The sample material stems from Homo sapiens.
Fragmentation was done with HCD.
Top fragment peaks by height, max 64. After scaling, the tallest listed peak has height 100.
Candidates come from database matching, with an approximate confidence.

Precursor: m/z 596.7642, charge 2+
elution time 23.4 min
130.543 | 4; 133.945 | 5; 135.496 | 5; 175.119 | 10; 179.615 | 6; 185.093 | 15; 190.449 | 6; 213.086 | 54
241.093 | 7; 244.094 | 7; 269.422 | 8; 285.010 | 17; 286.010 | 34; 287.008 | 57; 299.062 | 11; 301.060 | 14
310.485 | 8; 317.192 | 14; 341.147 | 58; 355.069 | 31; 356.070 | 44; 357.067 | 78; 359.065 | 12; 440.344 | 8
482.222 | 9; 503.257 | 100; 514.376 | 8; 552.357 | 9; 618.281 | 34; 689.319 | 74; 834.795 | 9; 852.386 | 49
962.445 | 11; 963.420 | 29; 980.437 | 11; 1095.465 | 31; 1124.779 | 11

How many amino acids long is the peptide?
Its length is 11 residues.

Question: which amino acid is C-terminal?
Arginine, symbol R.

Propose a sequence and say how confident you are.
PDQYADGEAAR
Confidence: 0.99

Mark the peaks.
ion	m/z
y1	175.119
a2	185.093
b2	213.086
int. DQ	244.094
y3	317.192
b3	341.147
y5	503.257
y6	618.281
y7	689.319
y8	852.386
y9-NH3	963.420
y9	980.437
y10	1095.465

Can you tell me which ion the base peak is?
The peak at m/z 503.257 belongs to y5, i.e. the last 5 residues (GEAAR), charge 1+.

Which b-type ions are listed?
b2 and b3.

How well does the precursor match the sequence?
We calculate m/z 596.7651, so the error is -1.5 ppm.

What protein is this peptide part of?
Glycine N-methyltransferase (GNMT, Q14749), residues 19 to 29.